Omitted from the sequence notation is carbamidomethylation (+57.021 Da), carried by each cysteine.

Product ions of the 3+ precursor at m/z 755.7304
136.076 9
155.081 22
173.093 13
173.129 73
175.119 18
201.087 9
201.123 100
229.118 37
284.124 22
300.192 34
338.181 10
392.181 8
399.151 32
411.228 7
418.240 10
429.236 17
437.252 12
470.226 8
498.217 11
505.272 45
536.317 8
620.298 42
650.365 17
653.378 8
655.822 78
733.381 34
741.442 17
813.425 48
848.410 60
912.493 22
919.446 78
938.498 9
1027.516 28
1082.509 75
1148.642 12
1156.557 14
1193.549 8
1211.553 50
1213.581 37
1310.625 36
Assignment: QFVDSFHQKPIDAVIEHVR, probability 60%
Measured neutral mass: 2264.169 Da
Peak labels: y1 at 175.119, y5 at 653.378, b11-17^2 at 655.822, b16-17^2 at 919.446, y8 at 938.498, y10 at 1148.642
Likely interfering peptide: SIVEYADIDSGSVR [z=2] - b2 at 201.123, b3 at 300.192, y4 at 418.240, b4 at 429.236, y5 at 505.272, y6 at 620.298, y7 at 733.381, y8 at 848.410, y10 at 1082.509, y11 at 1211.553, y12 at 1310.625

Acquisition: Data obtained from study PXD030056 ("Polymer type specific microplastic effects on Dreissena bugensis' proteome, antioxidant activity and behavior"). Sampled organism(s): Dreissena rostriformis bugensis. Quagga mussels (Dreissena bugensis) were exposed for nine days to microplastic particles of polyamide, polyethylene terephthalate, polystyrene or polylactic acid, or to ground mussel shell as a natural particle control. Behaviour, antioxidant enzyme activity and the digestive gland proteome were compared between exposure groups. Digestive gland lysed in urea/thiourea/CHAPS buffer, sonicated, reduced, alkylated and trypsin-digested in solution; nano-LC on PepMap C18 (50 cm) with 170 min gradient; Q Exactive HF-X data-dependent acquisition, top 15. Conditions of this sample: material: digestive gland. Enzymatic digestion was performed using trypsin. The spectra were recorded on Q Exactive HF-X.